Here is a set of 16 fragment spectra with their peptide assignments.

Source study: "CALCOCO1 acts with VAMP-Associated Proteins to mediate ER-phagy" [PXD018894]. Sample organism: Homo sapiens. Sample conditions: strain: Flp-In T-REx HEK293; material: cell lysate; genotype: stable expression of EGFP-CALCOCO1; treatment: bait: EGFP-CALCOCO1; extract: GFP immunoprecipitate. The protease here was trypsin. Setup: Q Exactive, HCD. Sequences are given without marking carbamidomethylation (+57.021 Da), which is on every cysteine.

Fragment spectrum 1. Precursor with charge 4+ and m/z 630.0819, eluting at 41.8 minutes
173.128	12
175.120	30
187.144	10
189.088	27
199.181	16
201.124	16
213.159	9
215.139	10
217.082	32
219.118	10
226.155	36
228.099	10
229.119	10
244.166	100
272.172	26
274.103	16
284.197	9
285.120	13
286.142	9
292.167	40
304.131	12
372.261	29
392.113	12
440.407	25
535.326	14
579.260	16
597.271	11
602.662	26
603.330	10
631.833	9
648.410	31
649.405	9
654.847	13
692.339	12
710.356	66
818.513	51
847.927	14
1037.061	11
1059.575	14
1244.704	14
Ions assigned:
| m/z | ion |
|---|---|
| 244.166 | y2 +PK |
| 372.261 | y3 +K |
| 535.326 | y4 +Y |
| 648.410 | y5 +I |
| 818.513 | y7 +GI |
| 654.847 | y11 2+ |
| 603.330 | y16 3+ |
| 597.271 | b5 |
| 710.356 | b6 +L |
| 226.155 | y2-H2O |
| 579.260 | b5-H2O |
| 692.339 | b6-H2O |
| 173.128 | LS-CO internal |
| 187.144 | TL-CO internal |
| 189.088 | SE-CO internal |
| 201.124 | LS internal |
| 215.139 | TL internal |
| 217.082 | SE internal |
| 229.119 | ID internal |
| 274.103 | SEG internal |
| 284.197 | GII internal |
| 286.142 | GID internal |
| 292.167 | YK internal |
| 304.131 | M(ox)VG internal |
| 392.113 | DEM(ox) internal |
Candidates:
1) M(ox)KGYTLLSEGIDEM(ox)VGIIYKPK, highly likely, 90%
Theoretical neutral mass: 2516.2906 Da; Order not shown by the fragments: M1-T5, L7-I11, D12-V15, G16-I17, P21-K22

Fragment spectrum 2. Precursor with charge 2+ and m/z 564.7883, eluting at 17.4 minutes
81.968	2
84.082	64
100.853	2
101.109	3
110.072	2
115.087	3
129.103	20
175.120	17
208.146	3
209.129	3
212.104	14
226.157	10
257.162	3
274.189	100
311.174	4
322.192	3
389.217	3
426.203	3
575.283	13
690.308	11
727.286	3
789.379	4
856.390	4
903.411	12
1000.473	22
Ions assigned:
| m/z | ion |
|---|---|
| 175.120 | y1 +R |
| 274.189 | y2 +V |
| 389.217 | y3 +D |
| 575.283 | y5 +AD |
| 690.308 | y6 +D |
| 789.379 | y7 +V |
| 903.411 | y8 +N |
| 1000.473 | y9 +P |
| 226.157 | b2 +KP |
| 257.162 | y2-NH3 |
| 208.146 | b2-H2O |
| 209.129 | b2-NH3 |
| 322.192 | b3-H2O |
| 101.109 | a1 |
| 212.104 | PN internal |
| 311.174 | PNV internal |
| 426.203 | PNVD internal |
| 84.082 | Imm-K-NH3 |
Candidates:
1) KPNVDADDVR, almost certain, 99%
Theoretical neutral mass: 1127.5571 Da; Order not shown by the fragments: A6-D7

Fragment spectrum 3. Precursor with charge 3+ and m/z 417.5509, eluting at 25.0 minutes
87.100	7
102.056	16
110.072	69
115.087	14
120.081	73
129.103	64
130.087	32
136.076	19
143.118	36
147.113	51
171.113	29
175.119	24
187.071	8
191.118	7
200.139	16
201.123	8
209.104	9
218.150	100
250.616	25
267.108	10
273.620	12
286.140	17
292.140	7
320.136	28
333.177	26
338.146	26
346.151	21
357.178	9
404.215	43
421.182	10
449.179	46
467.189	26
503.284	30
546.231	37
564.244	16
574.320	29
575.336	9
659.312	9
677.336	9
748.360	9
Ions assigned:
| m/z | ion |
|---|---|
| 147.113 | y1 +K |
| 218.150 | y2 +A |
| 333.177 | y3 +D |
| 404.215 | y4 +A |
| 503.284 | y5 +V |
| 574.320 | y6 +A |
| 338.146 | b3 +EAH |
| 467.189 | b4 +E |
| 564.244 | b5 +P |
| 748.360 | b7 +LA |
| 129.103 | y1-H2O |
| 130.087 | y1-NH3 |
| 200.139 | y2-H2O |
| 201.123 | y2-NH3 |
| 320.136 | b3-H2O |
| 449.179 | b4-H2O |
| 546.231 | b5-H2O |
| 273.620 | b5-H2O 2+ |
| 659.312 | b6-H2O |
| 102.056 | a1 |
| 143.118 | AV-CO internal |
| 171.113 | AV internal |
| 187.071 | AD internal |
| 209.104 | AH internal |
| 267.108 | HE internal |
| 286.140 | VAD internal |
| 357.178 | AVAD internal |
| 110.072 | Imm-H |
Candidates:
1) EAHEPLAVADAK, almost certain, 99%
Theoretical neutral mass: 1249.6303 Da; Order not shown by the fragments: E1-H3

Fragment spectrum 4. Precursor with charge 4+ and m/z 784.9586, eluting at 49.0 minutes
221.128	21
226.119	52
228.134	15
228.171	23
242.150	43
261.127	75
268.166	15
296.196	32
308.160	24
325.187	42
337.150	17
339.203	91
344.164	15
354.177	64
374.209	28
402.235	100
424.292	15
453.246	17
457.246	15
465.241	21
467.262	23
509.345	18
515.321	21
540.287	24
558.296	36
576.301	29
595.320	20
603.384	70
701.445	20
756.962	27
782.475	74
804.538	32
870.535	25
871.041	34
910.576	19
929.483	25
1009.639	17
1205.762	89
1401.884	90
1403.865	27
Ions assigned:
| m/z | ion |
|---|---|
| 402.235 | y4 |
| 515.321 | y5 +L |
| 782.475 | y8 +PAV |
| 910.576 | y9 +K |
| 1009.639 | y10 +V |
| 1205.762 | y12 +PV |
| 603.384 | y12 2+ |
| 1401.884 | y14 +PV |
| 701.445 | y14 2+ |
| 870.535 | y17 2+ +PLQ |
| 261.127 | b2 +IM(ox) |
| 374.209 | b3 +L |
| 576.301 | b5 +TT |
| 929.483 | b8 +PQQ |
| 756.962 | y15-NH3 2+ |
| 457.246 | b4-H2O |
| 558.296 | b5-H2O |
| 226.119 | PQ internal |
| 228.134 | LN internal |
| 228.171 | VK internal |
| 242.150 | QI internal |
| 268.166 | PAV internal |
| 296.196 | VPV internal |
| 325.187 | LNP internal |
| 339.203 | PLQ internal |
| 354.177 | PQQ internal |
| 424.292 | PVVK internal |
| 453.246 | QLNP internal |
| 467.262 | PQQI internal |
| 595.320 | PQQIQ internal |
| 871.041 | y17 2+ iso1 |
Candidates:
1) IM(ox)LTTPQQIQLNPLQPVPVVKPAVLPGTK, highly likely, 90%
Theoretical neutral mass: 3135.8094 Da; Order not shown by the fragments: I1-M2, P6-Q8, I9-N12, P13-Q15, P16-V17, P18-V19, P22-V24, P26-K29

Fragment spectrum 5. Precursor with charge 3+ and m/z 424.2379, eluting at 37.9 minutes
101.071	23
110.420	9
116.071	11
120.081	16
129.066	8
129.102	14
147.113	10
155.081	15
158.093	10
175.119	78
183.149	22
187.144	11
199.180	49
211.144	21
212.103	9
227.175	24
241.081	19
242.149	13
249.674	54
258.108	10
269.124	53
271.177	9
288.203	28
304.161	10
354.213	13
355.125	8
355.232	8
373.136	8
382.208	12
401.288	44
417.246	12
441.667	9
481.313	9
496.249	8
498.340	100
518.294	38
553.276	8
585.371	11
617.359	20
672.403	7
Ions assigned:
| m/z | ion |
|---|---|
| 175.119 | y1 +R |
| 288.203 | y2 +L |
| 401.288 | y3 +L |
| 498.340 | y4 +P |
| 249.674 | y4 2+ |
| 585.371 | y5 +S |
| 672.403 | y6 +S |
| 227.175 | b2 +LL |
| 355.232 | b3 +Q |
| 158.093 | y1-NH3 |
| 271.177 | y2-NH3 |
| 481.313 | y4-NH3 |
| 199.180 | a2 |
| 183.149 | PL-CO internal |
| 211.144 | PL internal |
| 242.149 | LQ internal |
| 258.108 | QE internal |
| 355.125 | QED-H2O internal |
| 373.136 | QED internal |
| 101.071 | Imm-Q |
Candidates:
1) LLQEDSSPLLR, almost certain, 99%
Theoretical neutral mass: 1269.6929 Da; Order not shown by the fragments: E4-D5

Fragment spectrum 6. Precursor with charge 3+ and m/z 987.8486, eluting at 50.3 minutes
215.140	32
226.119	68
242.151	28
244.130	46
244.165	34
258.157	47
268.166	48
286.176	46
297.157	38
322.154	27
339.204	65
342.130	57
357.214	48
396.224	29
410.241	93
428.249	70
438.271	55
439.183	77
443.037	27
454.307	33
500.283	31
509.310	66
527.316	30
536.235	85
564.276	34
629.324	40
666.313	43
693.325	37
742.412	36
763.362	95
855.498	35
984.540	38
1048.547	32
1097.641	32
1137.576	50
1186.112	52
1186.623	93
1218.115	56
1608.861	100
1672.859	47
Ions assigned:
| m/z | ion |
|---|---|
| 322.154 | y2 +M(ox)R |
| 564.276 | y4 +LE |
| 693.325 | y5 +E |
| 1048.547 | y8 +ELL |
| 1218.115 | y21 2+ |
| 244.130 | b3 +AAT |
| 357.214 | b4 +L |
| 428.249 | b5 +A |
| 527.316 | b6 +V |
| 1672.859 | b17 |
| 258.157 | y2-CH4SO |
| 500.283 | y4-CH4SO |
| 629.324 | y5-CH4SO |
| 742.412 | y6-CH4SO |
| 855.498 | y7-CH4SO |
| 984.540 | y8-CH4SO |
| 1608.861 | y14-CH4SO |
| 1186.112 | y21-CH4SO 2+ |
| 226.119 | b3-H2O |
| 339.204 | b4-H2O |
| 410.241 | b5-H2O |
| 509.310 | b6-H2O |
| 268.166 | AVP internal |
| 286.176 | ATL internal |
| 342.130 | PED internal |
| 439.183 | PPED internal |
| 536.235 | PPPED internal |
| 666.313 | PPEDVQ internal |
| 1186.623 | y21-CH4SO 2+ iso1 |
Candidates:
1) AATLAVPPPEDVQPSAQQLELLELEM(ox)R, highly likely, 90%
Theoretical neutral mass: 2960.5165 Da; Order not shown by the fragments: A1-T3, P7-Q17, Q18-L19, E20-L22, L24-E25, M26-R27

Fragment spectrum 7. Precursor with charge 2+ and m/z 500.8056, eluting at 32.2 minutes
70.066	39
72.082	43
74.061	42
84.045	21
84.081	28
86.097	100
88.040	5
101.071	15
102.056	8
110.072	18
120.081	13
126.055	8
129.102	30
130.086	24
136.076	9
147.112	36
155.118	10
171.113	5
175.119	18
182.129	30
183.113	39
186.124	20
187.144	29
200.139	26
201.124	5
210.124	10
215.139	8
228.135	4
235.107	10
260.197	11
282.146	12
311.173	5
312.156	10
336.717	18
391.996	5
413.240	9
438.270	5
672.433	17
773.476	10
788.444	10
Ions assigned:
| m/z | ion |
|---|---|
| 147.112 | y1 +K |
| 260.197 | y2 +I |
| 672.433 | y6 |
| 336.717 | y6 2+ |
| 773.476 | y7 +T |
| 228.135 | b2 +QV |
| 129.102 | y1-H2O |
| 130.086 | y1-NH3 |
| 210.124 | b2-H2O |
| 311.173 | b3-H2O |
| 312.156 | b3-NH3 |
| 101.071 | a1 |
| 200.139 | a2 |
| 183.113 | VT-H2O internal |
| 187.144 | TI-CO internal |
| 201.124 | VT internal |
| 215.139 | TI internal |
| 413.240 | PTTI internal |
| 70.066 | Imm-P |
| 72.082 | Imm-V |
| 74.061 | Imm-T |
| 84.045 | Imm-Q-NH3 |
| 84.081 | Imm-K-NH3 |
| 86.097 | Imm-L/I |
Candidates:
1) QVTPTTIIK, almost certain, 99%
Theoretical neutral mass: 999.5964 Da; Order not shown by the fragments: Q1-V2, P4-I7

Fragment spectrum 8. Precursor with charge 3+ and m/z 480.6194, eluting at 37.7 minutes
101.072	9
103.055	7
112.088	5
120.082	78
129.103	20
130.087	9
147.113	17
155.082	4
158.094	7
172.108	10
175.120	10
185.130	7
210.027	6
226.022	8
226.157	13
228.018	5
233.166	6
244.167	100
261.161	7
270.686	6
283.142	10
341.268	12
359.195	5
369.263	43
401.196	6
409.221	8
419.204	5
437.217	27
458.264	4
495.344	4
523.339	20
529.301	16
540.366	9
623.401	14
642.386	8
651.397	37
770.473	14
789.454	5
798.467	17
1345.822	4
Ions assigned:
| m/z | ion |
|---|---|
| 147.113 | y1 +K |
| 244.167 | y2 +P |
| 359.195 | y3 +D |
| 458.264 | y4 +V |
| 529.301 | y5 +A |
| 642.386 | y6 +L |
| 789.454 | y7 +F |
| 369.263 | b3 +RIV |
| 523.339 | b5 +PG |
| 651.397 | b6 +Q |
| 798.467 | b7 +F |
| 129.103 | y1-H2O |
| 130.087 | y1-NH3 |
| 226.157 | y2-H2O |
| 341.268 | a3 |
| 495.344 | a5 |
| 623.401 | a6 |
| 770.473 | a7 |
| 155.082 | PG internal |
| 185.130 | LA internal |
| 233.166 | FL-CO internal |
| 261.161 | FL internal |
| 283.142 | PGQ internal |
| 101.072 | Imm-Q |
| 112.088 | Imm-R-NH3 |
| 120.082 | Imm-F |
Candidates:
1) RIVPGQFLAVDPK, almost certain, 99%
Theoretical neutral mass: 1438.8296 Da; Order not shown by the fragments: R1-V3, P4-G5

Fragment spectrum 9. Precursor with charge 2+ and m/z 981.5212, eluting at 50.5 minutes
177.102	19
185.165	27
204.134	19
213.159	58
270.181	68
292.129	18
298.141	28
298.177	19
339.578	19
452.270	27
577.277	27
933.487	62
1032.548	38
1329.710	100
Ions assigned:
| m/z | ion |
|---|---|
| 204.134 | y2 +GK |
| 577.277 | y5 +NCV |
| 933.487 | y9 |
| 1032.548 | y10 +V |
| 1329.710 | y13 +PTV |
| 213.159 | b2 +VL |
| 270.181 | b3 +G |
| 185.165 | a2 |
| 292.129 | GFS internal |
| 298.177 | PTV internal |
Candidates:
1) VLGFSEPTVVTAALNCVGK, highly likely, 90%
Theoretical neutral mass: 1961.0292 Da; Order not shown by the fragments: V1-L2, F4-E6, P7-V9, T11-L14, N15-V17, G18-K19

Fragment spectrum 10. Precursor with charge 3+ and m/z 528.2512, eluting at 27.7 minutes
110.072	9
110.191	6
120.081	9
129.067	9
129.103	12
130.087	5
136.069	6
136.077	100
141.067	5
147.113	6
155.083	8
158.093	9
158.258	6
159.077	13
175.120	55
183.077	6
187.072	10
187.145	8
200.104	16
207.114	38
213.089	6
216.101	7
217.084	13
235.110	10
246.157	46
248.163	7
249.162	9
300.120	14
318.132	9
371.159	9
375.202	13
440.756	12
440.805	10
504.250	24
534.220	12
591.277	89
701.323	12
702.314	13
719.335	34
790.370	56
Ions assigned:
| m/z | ion |
|---|---|
| 175.120 | y1 +R |
| 246.157 | y2 +A |
| 375.202 | y3 +E |
| 504.250 | y4 +E |
| 591.277 | y5 +S |
| 719.335 | y6 +Q |
| 790.370 | y7 +A |
| 235.110 | b2 +YA |
| 158.093 | y1-NH3 |
| 701.323 | y6-H2O |
| 702.314 | y6-NH3 |
| 534.220 | b5-H2O |
| 207.114 | a2 |
| 141.067 | AS-H2O internal |
| 159.077 | AS internal |
| 200.104 | QA internal |
| 216.101 | QS internal |
| 217.084 | SE internal |
| 300.120 | SET-H2O internal |
| 318.132 | SET internal |
| 136.077 | Imm-Y |
Candidates:
1) YASETLQAQSEEAR, almost certain, 99%
Theoretical neutral mass: 1581.7271 Da; Order not shown by the fragments: Y1-A2, S3-Q7

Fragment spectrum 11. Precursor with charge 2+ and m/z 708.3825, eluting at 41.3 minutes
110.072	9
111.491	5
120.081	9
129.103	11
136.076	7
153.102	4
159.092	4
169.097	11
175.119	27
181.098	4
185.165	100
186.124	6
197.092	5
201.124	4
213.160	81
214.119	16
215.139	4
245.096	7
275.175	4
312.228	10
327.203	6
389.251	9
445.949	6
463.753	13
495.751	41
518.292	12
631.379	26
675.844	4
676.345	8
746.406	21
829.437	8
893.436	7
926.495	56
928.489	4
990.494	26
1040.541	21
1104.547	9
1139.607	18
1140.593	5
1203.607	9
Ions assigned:
| m/z | ion |
|---|---|
| 175.119 | y1 +R |
| 389.251 | y3 +TI |
| 518.292 | y4 +E |
| 631.379 | y5 +L |
| 746.406 | y6 +D |
| 893.436 | y7 +M(ox) |
| 990.494 | y8 +P |
| 495.751 | y8 2+ |
| 1104.547 | y9 +N |
| 1203.607 | y10 +V |
| 213.160 | b2 +VI |
| 312.228 | b3 +V |
| 926.495 | y8-CH4SO |
| 463.753 | y8-CH4SO 2+ |
| 1040.541 | y9-CH4SO |
| 1139.607 | y10-CH4SO |
| 185.165 | a2 |
| 186.124 | VN-CO internal |
| 214.119 | VN internal |
| 215.139 | TI internal |
| 245.096 | PM(ox) internal |
| 327.203 | IVN internal |
Candidates:
1) VIVNPM(ox)DLETIR, almost certain, 99%
Theoretical neutral mass: 1414.7490 Da; Order not shown by the fragments: V1-I2, T10-I11

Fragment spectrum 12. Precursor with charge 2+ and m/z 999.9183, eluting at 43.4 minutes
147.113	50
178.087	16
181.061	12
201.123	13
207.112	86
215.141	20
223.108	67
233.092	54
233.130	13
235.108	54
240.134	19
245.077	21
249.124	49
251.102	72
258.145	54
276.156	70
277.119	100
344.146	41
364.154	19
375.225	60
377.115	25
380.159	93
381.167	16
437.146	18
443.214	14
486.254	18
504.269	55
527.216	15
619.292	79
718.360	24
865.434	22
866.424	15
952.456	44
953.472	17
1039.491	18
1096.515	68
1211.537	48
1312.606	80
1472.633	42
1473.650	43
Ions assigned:
| m/z | ion |
|---|---|
| 147.113 | y1 +K |
| 276.156 | y2 +E |
| 375.225 | y3 +V |
| 504.269 | y4 +E |
| 619.292 | y5 +D |
| 718.360 | y6 +V |
| 865.434 | y7 +F |
| 952.456 | y8 +S |
| 1039.491 | y9 +S |
| 1096.515 | y10 +G |
| 1211.537 | y11 +D |
| 1312.606 | y12 +T |
| 1472.633 | y13 +C |
| 251.102 | b2 +YS |
| 527.216 | b4 +FE |
| 258.145 | y2-H2O |
| 486.254 | y4-H2O |
| 233.092 | b2-H2O |
| 380.159 | b3-H2O |
| 223.108 | a2 |
| 207.112 | SF-CO internal |
| 235.108 | SF internal |
| 245.077 | DE internal |
| 249.124 | FE-CO internal |
| 277.119 | FE internal |
| 344.146 | VDE internal |
| 377.115 | CTD internal |
| 443.214 | VDEV internal |
Candidates:
1) YSFECTDGSSFVDEVEK, almost certain, 99%
Theoretical neutral mass: 1997.8201 Da; Order not shown by the fragments: Y1-S2, F3-E4

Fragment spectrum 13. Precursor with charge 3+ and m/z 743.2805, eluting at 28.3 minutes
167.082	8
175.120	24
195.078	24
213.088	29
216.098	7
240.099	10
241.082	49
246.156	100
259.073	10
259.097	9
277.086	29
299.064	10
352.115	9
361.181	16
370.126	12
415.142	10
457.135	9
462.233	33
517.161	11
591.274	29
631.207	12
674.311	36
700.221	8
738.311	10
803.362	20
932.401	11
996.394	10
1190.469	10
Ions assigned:
| m/z | ion |
|---|---|
| 175.120 | y1 +R |
| 246.156 | y2 +A |
| 361.181 | y3 +D |
| 462.233 | y4 +T |
| 591.274 | y5 +E |
| 738.311 | y6 +M(ox) |
| 996.394 | y8 +EE |
| 241.082 | b2 +(pyro)-QE |
| 370.126 | b3 +E |
| 517.161 | b4 +M(ox) |
| 631.207 | b5 +N |
| 674.311 | y6-CH4SO |
| 932.401 | y8-CH4SO |
| 352.115 | b3-H2O |
| 700.221 | b6-H2O |
| 213.088 | a2 |
| 216.098 | SQ internal |
| 259.073 | EM(ox)-H2O internal |
| 277.086 | EM(ox) internal |
Candidates:
1) (pyro)-QEEM(ox)NSQQEEEEM(ox)ETDAR, almost certain, 99%
Theoretical neutral mass: 2226.8165 Da; Order not shown by the fragments: Q1-E2, S6-E10

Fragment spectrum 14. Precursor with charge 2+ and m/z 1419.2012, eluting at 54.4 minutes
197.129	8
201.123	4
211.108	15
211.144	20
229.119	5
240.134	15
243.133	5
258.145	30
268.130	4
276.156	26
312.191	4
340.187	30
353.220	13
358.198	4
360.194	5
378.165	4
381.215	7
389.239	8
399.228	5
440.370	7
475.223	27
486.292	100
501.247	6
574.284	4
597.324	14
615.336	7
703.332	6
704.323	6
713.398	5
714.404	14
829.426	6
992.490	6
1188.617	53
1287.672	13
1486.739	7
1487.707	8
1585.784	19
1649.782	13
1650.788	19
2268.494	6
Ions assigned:
| m/z | ion |
|---|---|
| 276.156 | y2 +EK |
| 389.239 | y3 +L |
| 486.292 | y4 +P |
| 615.336 | y5 +E |
| 714.404 | y6 +V |
| 829.426 | y7 +D |
| 992.490 | y8 +Y |
| 1188.617 | y10 +PV |
| 1287.672 | y11 +V |
| 229.119 | b2 +EV |
| 399.228 | b4 +GI |
| 1649.782 | b14 |
| 597.324 | y5-H2O |
| 211.108 | b2-H2O |
| 268.130 | b3-H2O |
| 381.215 | b4-H2O |
| 1585.784 | b14-CH4SO |
| 201.123 | a2 |
| 258.145 | a3 |
| 197.129 | VP internal |
| 211.144 | PL internal |
| 243.133 | IE internal |
| 340.187 | EPL internal |
| 360.194 | PVY internal |
| 378.165 | VYD internal |
| 475.223 | PVYD internal |
| 501.247 | LYSH internal |
| 574.284 | PVYDV internal |
| 703.332 | PVYDVE internal |
| 1650.788 | b14 iso1 |
Candidates:
1) EVGIEFM(ox)DLYSHLVPVYDVEPLEK, highly likely, 90%
Theoretical neutral mass: 2836.3881 Da; Order not shown by the fragments: E1-V2, G3-I4, E5-L13, P15-V16, E23-K24

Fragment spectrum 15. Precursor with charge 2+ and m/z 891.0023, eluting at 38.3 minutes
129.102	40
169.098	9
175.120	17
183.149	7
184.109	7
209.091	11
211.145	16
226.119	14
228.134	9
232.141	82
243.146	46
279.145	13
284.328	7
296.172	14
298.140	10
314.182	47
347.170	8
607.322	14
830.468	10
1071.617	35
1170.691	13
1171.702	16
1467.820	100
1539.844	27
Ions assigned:
| m/z | ion |
|---|---|
| 175.120 | y1 +R |
| 830.468 | y7 |
| 1071.617 | y9 +QI |
| 1170.691 | y10 +V |
| 1467.820 | y13 +PAE |
| 243.146 | b2 +NK |
| 314.182 | b3 +A |
| 226.119 | b2-NH3 |
| 296.172 | b3-H2O |
| 169.098 | AP internal |
| 228.134 | VQ internal |
| 298.140 | PAE internal |
| 1171.702 | y10 iso1 |
Candidates:
1) NKAPAEVQITAEQLLR, highly likely, 90%
Theoretical neutral mass: 1779.9843 Da; Order not shown by the fragments: N1-K2, P4-E6, Q8-I9, T10-L15

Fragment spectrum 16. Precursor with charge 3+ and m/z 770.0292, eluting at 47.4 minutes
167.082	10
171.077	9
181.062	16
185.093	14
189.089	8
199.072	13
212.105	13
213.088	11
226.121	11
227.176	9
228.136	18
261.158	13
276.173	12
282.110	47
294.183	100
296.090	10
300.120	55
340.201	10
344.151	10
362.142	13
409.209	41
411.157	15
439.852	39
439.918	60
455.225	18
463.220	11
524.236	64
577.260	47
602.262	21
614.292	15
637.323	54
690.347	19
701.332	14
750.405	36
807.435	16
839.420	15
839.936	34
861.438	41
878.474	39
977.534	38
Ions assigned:
| m/z | ion |
|---|---|
| 294.183 | y2 +FK |
| 409.209 | y3 +D |
| 524.236 | y4 +D |
| 637.323 | y5 +I |
| 750.405 | y6 +L |
| 977.534 | y8 +VQ |
| 276.173 | y2-H2O |
| 861.438 | y7-NH3 |
| 199.072 | b2-H2O |
| 411.157 | b4-H2O |
| 189.089 | a2 |
| 167.082 | PS-H2O internal |
| 185.093 | PS internal |
| 212.105 | PN internal |
| 213.088 | DP internal |
| 227.176 | LI internal |
| 228.136 | VQ internal |
| 282.110 | SDP-H2O internal |
| 300.120 | SDP internal |
| 340.201 | PNK internal |
| 362.142 | DM(ox)V internal |
| 455.225 | DPNK internal |
| 602.262 | PNKDM(ox) internal |
| 701.332 | PNKDM(ox)V internal |
Candidates:
1) ESDPSDPNKDM(ox)VVQLIDDFK, highly likely, 90%
Theoretical neutral mass: 2307.0577 Da; Order not shown by the fragments: E1-V12, V13-Q14, F19-K20